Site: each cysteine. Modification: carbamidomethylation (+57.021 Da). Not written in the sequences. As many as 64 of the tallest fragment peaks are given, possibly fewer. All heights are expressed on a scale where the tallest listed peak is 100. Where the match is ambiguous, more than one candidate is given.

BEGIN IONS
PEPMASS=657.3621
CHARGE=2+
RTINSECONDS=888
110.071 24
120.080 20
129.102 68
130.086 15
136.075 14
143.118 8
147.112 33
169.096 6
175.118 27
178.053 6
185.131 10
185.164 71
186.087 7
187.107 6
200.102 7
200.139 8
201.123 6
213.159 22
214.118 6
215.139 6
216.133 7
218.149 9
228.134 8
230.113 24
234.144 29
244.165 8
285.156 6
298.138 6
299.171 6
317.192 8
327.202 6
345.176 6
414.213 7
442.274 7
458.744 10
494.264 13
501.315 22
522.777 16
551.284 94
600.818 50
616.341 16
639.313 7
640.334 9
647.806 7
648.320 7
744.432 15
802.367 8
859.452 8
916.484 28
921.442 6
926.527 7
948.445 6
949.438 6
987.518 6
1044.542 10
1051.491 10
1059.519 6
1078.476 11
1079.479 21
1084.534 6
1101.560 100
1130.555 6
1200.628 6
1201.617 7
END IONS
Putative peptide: IVGGAGDKDAIAAR [very strong, 99%]
PTMs: none
Formula: C55H96N18O19
Matched intensity: 53%
Termini: one end was not made by the enzyme
Fragment annotation: 175.118 (y1), 185.164 (a2), 186.087 (int GGA), 213.159 (b2), 214.118 (int VGG), 285.156 (int VGGA), 317.192 (y3), 327.202 (b4), 458.744 (y9(2+)), 494.264 (y10(2+)), 501.315 (y5), 522.777 (y11(2+)), 551.284 (y12(2+)), 600.818 (y13(2+)), 616.341 (y6), 744.432 (y7), 916.484 (y9), 987.518 (y10), 1044.542 (y11), 1084.534 (y12-17), 1101.560 (y12), 1200.628 (y13)

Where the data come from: The digest was prepared with trypsin. Which instrument and fragmentation? Orbitrap Exploris 480 and HCD.